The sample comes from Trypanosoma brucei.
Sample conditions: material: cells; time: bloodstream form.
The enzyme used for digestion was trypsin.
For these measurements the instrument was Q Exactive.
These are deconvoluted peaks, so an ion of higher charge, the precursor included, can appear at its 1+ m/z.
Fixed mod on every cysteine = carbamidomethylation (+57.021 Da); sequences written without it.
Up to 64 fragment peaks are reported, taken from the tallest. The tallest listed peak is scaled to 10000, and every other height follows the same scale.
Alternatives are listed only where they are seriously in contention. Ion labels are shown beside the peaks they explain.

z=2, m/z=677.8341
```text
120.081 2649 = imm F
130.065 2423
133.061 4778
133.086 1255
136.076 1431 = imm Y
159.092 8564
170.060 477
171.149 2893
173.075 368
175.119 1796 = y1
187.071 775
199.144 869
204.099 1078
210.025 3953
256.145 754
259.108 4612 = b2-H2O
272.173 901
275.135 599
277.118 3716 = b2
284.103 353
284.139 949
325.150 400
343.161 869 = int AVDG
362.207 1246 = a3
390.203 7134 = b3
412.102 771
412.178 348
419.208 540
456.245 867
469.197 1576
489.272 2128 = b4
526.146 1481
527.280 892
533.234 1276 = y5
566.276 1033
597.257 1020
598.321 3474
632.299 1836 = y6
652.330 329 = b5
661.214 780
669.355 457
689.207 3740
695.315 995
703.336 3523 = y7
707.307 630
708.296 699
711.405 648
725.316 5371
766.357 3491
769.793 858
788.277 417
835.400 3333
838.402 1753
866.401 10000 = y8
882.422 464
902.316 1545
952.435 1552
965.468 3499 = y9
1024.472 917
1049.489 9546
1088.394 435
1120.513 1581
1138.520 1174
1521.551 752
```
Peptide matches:
1. (+42.01)-SFLVYAVDGADR (confidence 99%)
PTMs: acetylation on the N-terminus; Calculated mass: 1353.6565 Da; Mass error: -2.1 ppm; Cleavages seen: 7 of 11; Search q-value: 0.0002; Species: Trypanosoma brucei; Neutral mass: 1353.654 Da